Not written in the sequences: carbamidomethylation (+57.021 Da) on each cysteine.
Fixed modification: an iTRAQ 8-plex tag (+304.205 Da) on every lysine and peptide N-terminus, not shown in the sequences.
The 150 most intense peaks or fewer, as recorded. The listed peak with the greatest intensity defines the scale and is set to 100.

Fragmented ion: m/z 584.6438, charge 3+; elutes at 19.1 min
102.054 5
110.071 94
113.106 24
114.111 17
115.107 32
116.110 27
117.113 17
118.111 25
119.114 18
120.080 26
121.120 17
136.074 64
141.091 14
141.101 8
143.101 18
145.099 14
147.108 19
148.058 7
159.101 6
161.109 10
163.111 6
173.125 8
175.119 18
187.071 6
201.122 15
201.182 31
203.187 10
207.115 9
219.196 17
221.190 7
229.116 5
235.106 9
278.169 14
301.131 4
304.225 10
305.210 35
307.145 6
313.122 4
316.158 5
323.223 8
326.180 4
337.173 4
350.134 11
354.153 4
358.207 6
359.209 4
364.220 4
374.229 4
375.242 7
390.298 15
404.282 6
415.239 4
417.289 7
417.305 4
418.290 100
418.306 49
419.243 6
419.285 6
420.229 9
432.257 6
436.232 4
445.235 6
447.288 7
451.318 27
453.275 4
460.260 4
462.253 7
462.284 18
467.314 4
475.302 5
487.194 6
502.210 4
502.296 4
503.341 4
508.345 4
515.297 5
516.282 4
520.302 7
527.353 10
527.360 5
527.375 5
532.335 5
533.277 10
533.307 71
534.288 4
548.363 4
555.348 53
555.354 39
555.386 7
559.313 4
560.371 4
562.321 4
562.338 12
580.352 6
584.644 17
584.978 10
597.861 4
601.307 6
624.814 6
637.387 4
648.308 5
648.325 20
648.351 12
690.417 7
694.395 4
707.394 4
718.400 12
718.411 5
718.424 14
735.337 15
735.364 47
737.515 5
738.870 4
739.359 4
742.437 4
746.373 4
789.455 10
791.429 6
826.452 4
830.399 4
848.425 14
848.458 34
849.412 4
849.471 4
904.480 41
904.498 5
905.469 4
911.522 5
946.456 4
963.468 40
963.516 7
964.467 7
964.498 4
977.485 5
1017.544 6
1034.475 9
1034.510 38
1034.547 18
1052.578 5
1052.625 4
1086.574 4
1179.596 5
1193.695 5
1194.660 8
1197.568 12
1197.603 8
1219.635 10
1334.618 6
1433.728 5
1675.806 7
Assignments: 175.12 y1 +R | 375.24 y3 +SL | 533.31 y5 +AS | 648.33 y6 +D | 735.36 y7 +S | 848.46 y8 +L | 963.47 y9 +D | 1034.51 y10 +A | 1197.57 y11 +Y | 1334.62 y12 +H | 418.29 b1 +L | 555.35 b2 +H | 718.42 b3 +Y | 789.46 b4 +A | 904.48 b5 +D | 1219.64 b8 +LSD | 358.21 y3-17 | 445.24 y4-17 | 515.30 y5-18 | 516.28 y5-17 | 316.16 y6-17^2+ | 946.46 y9-17 | 1086.57 b7-18 | 601.31 b8-18^2+ | 390.30 a1 | 527.36 a2 | 690.42 a3 | 584.64 precursor^3+ | 187.07 internal AD | 201.12 internal LS | 229.12 internal DL | 235.11 internal YA | 301.13 internal HY | 350.13 internal YAD | 487.19 internal HYAD | 110.07 immonium H | 136.07 immonium Y | 305.21 tag ion | 113.11 reporter ion | 114.11 reporter ion | 115.11 reporter ion | 116.11 reporter ion | 117.11 reporter ion | 118.11 reporter ion | 119.11 reporter ion | 121.12 reporter ion | 584.98 precursor^3+ 13C | 964.47 y9 13C
Proposed peptide: LHYADLSDASSLR, 99%
Modified residues: only the fixed ones
Chemical formula: C69[13C]7H122N21[15N]O25
Error: -3.5 ppm
Intensity explained: 55%
Bond coverage: 10 of 12
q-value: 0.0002
Precursor neutral mass: 1750.910 Da

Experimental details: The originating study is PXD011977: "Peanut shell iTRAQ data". Derived from Arachis hypogaea. Sample conditions: run type: fraction series; material: shell; extract: high-pH reversed-phase peptide fraction; itraq channels: mixed treatment conditions. Enzyme used for proteolysis: trypsin. The experiment used TripleTOF 5600 as its mass spectrometer.